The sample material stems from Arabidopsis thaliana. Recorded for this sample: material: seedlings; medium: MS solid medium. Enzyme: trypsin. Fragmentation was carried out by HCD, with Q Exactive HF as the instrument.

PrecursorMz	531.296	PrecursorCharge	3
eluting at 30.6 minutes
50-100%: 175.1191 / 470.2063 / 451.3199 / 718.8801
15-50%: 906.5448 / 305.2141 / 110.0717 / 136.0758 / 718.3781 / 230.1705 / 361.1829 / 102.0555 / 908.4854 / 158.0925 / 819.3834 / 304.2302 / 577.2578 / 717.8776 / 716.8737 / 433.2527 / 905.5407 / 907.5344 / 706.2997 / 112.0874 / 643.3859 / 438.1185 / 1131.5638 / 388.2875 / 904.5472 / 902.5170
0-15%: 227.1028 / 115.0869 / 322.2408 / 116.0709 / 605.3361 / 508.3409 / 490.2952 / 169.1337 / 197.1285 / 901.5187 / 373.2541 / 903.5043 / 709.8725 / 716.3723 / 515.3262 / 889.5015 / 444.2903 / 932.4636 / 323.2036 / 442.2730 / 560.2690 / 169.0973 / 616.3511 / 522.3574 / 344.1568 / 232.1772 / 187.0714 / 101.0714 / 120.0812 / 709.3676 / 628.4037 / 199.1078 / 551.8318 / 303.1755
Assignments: y1 175.12, y3 361.18, y5 577.26, y6 706.30, y7 819.38, y8 932.46, y10 1131.56, b7^2 551.83, b8^2 616.35, y1-17 158.09, y3-17 344.16, b2-17 515.33, b3-17 643.39, Imm-Q 101.07, Imm-E 102.06, Imm-R-17 112.09, intact tag 305.21
Sequence: [+304.2071]-RAQILESEGER
P(correct): 0.99
Modifications: a TMTpro tag on the N-terminus
Theoretical neutral mass: 1590.8650 Da
Matched intensity: 31%
Cleavages seen: 8 of 10
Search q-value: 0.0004
Order not shown by the fragments: A2-Q3, G9-E10